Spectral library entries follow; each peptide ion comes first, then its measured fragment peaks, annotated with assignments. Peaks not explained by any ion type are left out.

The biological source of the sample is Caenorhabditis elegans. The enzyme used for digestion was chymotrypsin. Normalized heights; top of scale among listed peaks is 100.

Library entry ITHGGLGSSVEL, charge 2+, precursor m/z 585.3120
BEGIN PEAKS
110.071 5% "imm(H)"
132.102 24% "y1"
159.113 6% "SV-CO internal"
187.108 5% "SV internal"
195.088 3% "HG internal"
197.129 34% "b2-H2O"
201.124 5% "VE-CO internal"
229.119 10% "VE internal"
239.114 2% "TH internal"
243.134 100% "y2-H2O"
252.110 3% "HGG internal"
261.145 8% "y2"
334.188 7% "b3-H2O"
352.199 12% "b3"
365.194 6% "HGGL internal"
409.220 7% "b4"
438.246 3% "a5"
466.242 18% "b5"
551.332 9% "a6"
561.315 4% "b6-H2O"
579.326 25% "b6"
608.353 2% "a7"
618.337 3% "b7-H2O"
636.348 21% "b7"
695.386 3% "a8"
705.369 20% "b8-H2O"
723.380 19% "b8"
782.417 8% "a9"
792.401 91% "b9-H2O"
810.412 39% "b9"
881.486 12% "a10"
891.470 28% "b10-H2O"
909.479 15% "b10"
1038.523 12% "b11"
END PEAKS
Estimated probability: 0.99

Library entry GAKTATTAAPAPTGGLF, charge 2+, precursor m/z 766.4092
BEGIN PEAKS
141.102 8% "AP-CO internal"
166.086 23% "y1"
169.097 15% "AP internal"
171.113 17% "GL internal"
173.092 7% "TA internal"
181.097 8% "PT-H2O internal"
199.108 29% "PT internal"
216.098 9% "TGG internal"
228.135 16% "GGL internal"
238.119 13% "PTG-H2O internal"
256.129 20% "PTG internal"
279.171 21% "y2"
301.188 14% "AKT internal"
313.151 51% "PTGG internal"
329.182 11% "TGGL internal"
340.199 8% "b4-H2O"
358.210 11% "b4"
411.235 7% "b5-H2O"
426.235 58% "PTGGL internal"
429.246 13% "b5"
481.241 14% "PAPTGG internal"
512.284 8% "b6-H2O"
530.294 18% "b6"
591.315 100% "y6"
613.332 10% "b7-H2O"
631.341 10% "b7"
662.352 13% "y7"
684.370 20% "b8-H2O"
702.379 22% "b8"
741.390 9% "y8-H2O"
755.405 30% "b9-H2O"
759.405 41% "y8"
773.417 58% "b9"
830.439 13% "y9"
852.456 9% "b10-H2O"
870.465 11% "b10"
941.507 48% "b11"
1253.651 25% "b15"
END PEAKS
Estimated probability: 0.98